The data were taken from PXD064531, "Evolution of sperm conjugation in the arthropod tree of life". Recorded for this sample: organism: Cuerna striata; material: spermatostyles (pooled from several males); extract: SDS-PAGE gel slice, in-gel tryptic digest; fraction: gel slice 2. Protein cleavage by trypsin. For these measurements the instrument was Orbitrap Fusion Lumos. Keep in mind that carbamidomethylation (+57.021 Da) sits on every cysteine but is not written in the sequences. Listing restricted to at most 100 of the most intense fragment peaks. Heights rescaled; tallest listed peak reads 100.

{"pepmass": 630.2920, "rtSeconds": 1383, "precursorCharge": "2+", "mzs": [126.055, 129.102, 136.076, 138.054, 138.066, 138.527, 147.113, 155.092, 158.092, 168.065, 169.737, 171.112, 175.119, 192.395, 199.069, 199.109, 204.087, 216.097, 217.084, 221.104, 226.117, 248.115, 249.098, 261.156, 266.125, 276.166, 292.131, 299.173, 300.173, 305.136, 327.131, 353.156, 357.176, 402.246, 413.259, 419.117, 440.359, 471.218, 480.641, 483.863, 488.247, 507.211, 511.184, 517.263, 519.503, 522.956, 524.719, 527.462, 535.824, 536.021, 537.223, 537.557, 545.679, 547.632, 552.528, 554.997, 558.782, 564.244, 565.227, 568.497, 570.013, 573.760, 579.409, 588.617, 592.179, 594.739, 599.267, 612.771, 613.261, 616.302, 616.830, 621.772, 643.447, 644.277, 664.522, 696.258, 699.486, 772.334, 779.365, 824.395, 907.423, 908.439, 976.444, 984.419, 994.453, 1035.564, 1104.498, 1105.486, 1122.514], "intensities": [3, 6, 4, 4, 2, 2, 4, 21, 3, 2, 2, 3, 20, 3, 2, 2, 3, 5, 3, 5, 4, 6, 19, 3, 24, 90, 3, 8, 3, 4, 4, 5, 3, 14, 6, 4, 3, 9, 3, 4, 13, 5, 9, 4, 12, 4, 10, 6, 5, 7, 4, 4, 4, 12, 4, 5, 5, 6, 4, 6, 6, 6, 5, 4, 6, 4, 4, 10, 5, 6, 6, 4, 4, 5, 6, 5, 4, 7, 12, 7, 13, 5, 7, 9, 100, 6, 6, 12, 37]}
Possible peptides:
  HQSQYQPDTR | 99%
PTMs: none
Chemical formula: C52H78N18O19
Calculated mass: 1258.5691 Da
Error: +0.3 ppm
Bond coverage: 8 of 9
Precursor neutral mass: 1258.569 Da
Order taken from the database: P7-D8
Peak identities: 136.076 = immonium Y, 158.092 = y1-NH3, 175.119 = y1, 216.097 = int QS, 226.117 = int QP, 248.115 = b2-H2O, 249.098 = b2-NH3, 266.125 = b2, 276.166 = y2, 292.131 = int QY, 353.156 = b3, 471.218 = y4-NH3, 488.247 = y4, 616.302 = y5, 621.772 = p-NH3 2+, 644.277 = b5, 772.334 = b6, 779.365 = y6, 907.423 = y7, 976.444 = y8-H2O, 984.419 = b8, 994.453 = y8, 1104.498 = y9-H2O, 1105.486 = y9-NH3, 1122.514 = y9